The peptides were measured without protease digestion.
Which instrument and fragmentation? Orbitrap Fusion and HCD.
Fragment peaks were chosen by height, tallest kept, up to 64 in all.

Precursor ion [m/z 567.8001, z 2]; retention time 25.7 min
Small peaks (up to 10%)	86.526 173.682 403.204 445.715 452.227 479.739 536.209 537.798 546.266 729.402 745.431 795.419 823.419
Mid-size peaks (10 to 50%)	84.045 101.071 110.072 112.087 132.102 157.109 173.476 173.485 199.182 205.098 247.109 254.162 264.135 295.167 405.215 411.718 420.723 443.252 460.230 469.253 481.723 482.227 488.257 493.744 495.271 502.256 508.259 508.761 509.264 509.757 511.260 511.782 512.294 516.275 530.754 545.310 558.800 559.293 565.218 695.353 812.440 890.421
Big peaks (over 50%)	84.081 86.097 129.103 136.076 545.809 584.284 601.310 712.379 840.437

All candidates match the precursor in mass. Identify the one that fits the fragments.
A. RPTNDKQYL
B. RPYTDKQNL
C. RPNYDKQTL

RPTNDKQYL, listed as A.

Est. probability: 0.99
Labelled peaks: 132.10 = y1+; 295.17 = y2+; 254.16 = b2+; 469.25 = b4+; 584.28 = b5+; 712.38 = b6+; 840.44 = b7+; 420.72 = b7++; 502.26 = b8++; 405.22 = y3-H2O+; 452.23 = b4-NH3+; 695.35 = b6-NH3+; 823.42 = b7-NH3+; 411.72 = b7-H2O++; 493.74 = b8-NH3++; 812.44 = a7+; 558.80 = p-H2O++; 559.29 = p-NH3++; 84.05 = immonium Q-NH3; 84.08 = immonium K-NH3; 86.10 = immonium L/I; 101.07 = immonium Q; 112.09 = immonium R-NH3; 136.08 = immonium Y